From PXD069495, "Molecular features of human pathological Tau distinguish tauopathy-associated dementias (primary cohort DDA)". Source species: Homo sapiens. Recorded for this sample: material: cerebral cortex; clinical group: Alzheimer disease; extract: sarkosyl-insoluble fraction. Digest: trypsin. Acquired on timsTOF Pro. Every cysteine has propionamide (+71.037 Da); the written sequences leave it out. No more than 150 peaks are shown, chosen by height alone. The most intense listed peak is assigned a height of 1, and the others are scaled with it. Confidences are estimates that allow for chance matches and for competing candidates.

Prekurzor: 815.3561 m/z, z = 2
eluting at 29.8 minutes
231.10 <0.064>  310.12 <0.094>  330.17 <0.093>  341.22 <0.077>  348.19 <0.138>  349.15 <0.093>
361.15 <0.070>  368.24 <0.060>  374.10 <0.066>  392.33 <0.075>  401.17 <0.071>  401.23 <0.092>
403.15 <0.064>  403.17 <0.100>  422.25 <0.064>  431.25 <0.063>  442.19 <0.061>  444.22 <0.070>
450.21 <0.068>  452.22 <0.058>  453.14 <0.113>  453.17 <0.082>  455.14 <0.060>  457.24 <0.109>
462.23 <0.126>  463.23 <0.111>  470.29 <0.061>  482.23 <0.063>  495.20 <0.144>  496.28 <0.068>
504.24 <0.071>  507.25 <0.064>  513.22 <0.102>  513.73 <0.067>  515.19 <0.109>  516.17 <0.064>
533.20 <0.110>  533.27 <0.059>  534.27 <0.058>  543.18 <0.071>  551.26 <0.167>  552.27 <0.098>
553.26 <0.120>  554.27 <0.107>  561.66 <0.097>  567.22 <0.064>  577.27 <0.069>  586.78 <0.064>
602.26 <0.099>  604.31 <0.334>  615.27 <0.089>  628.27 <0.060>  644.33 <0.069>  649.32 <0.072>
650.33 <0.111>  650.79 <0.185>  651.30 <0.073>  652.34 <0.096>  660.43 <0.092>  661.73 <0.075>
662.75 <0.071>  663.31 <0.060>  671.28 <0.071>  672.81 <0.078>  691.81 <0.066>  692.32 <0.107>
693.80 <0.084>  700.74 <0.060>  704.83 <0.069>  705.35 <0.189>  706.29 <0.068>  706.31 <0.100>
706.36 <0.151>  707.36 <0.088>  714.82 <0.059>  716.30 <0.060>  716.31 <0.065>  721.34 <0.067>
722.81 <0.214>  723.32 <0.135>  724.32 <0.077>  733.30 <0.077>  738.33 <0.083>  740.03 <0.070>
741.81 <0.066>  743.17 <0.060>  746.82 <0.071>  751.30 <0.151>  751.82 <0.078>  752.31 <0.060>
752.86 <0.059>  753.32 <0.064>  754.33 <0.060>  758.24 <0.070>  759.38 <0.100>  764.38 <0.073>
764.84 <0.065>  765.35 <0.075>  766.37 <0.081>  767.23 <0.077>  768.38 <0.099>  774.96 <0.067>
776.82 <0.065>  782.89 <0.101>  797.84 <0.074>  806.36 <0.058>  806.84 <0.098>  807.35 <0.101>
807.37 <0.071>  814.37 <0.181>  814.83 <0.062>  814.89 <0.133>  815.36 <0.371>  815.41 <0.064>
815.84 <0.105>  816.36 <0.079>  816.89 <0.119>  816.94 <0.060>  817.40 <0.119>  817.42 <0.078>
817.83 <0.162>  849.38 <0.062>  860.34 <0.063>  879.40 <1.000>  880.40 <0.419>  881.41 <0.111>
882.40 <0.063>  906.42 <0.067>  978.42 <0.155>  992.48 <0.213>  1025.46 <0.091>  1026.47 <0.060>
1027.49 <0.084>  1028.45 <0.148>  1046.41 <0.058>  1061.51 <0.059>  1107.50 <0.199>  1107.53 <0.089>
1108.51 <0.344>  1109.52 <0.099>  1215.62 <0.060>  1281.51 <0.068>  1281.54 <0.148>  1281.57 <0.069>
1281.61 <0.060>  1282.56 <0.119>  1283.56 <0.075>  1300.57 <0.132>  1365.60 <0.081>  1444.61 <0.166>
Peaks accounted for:
- 462.23: y4
- 533.27: y5 +A
- 604.31: y6 +A
- 705.35: y7 +T
- 879.40: y8 +C
- 992.48: y9 +I
- 1107.50: y10 +D
- 1281.57: y11 +C
- 1444.61: y12 +Y
- 722.81: y12²⁺
- 349.15: b3 +GQY
- 751.30: b6 +CDI
- 330.17: y3-H2O
- 444.22: y4-H2O
- 733.30: b6-H2O
- 723.32: a6
- 806.36: p-H2O²⁺
- 806.84: p-NH3²⁺
- 403.17: int(CDI)
- 706.36: y7 isotope
- 707.36: y7 2nd isotope
- 724.32: a6 isotope
- 752.31: b6 isotope
- 807.35: p-NH3²⁺ isotope
- 880.40: y8 isotope
Peptide candidates:
1) GQYCDICTAANSNK (confidence 99%)
Molecular formula: C65H104N20O25S2 | Calculated mass: 1628.6923 Da | Mass error: +3.3 ppm | Share of listed intensity explained: 28% | Bonds covered: 9 of 13 | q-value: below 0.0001 | Organism: Homo sapiens | Stretches of unproven order: G1-Q2, N11-K14